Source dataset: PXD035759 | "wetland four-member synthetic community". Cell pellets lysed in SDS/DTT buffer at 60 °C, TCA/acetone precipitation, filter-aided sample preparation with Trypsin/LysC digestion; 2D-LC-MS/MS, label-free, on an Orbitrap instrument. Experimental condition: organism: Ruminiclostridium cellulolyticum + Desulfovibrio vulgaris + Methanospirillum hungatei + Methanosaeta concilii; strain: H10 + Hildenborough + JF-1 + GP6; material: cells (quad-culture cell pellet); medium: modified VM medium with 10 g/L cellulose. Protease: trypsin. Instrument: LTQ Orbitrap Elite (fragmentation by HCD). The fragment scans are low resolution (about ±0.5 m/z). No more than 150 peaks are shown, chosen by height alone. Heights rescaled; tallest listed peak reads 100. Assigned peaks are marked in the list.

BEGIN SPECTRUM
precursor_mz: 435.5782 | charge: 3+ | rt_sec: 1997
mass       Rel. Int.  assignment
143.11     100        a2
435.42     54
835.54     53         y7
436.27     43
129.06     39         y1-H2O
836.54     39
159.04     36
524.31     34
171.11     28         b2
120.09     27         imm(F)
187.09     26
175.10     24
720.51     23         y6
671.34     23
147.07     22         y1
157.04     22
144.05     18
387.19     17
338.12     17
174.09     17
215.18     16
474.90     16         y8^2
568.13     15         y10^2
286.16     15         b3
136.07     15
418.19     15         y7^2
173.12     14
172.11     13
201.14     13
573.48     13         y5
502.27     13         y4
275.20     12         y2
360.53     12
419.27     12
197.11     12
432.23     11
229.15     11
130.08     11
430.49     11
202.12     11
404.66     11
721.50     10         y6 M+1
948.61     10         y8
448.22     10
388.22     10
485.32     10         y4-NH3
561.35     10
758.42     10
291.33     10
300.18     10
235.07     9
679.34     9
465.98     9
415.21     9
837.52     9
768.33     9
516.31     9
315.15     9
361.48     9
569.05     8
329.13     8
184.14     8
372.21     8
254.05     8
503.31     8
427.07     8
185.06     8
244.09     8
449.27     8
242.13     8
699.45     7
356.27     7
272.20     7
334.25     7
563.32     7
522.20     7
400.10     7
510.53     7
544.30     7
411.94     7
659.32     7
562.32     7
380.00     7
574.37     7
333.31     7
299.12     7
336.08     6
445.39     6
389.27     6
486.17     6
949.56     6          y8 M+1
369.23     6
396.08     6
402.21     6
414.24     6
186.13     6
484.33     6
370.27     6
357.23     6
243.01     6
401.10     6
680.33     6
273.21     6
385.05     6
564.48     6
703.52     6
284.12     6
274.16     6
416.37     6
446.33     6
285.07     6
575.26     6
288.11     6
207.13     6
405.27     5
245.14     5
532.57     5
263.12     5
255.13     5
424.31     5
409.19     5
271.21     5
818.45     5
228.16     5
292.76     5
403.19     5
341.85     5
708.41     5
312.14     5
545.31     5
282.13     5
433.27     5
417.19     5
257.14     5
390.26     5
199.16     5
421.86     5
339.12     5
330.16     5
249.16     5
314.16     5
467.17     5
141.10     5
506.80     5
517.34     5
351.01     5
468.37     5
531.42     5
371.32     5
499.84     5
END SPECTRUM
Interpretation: AVDAIDFANLKK (prob. 0.99)
Calculated mass: 1303.7136 Da | Error: -0.6 ppm | Share of listed intensity explained: 26% | Protein match: cellulase (Ccel_0286, B8I593) | Protein positions: 76-87 | Taxon: Ruminiclostridium cellulolyticum | Neutral mass: 1303.713 Da | Residues the ladder does not order: A1-V2, N9-L10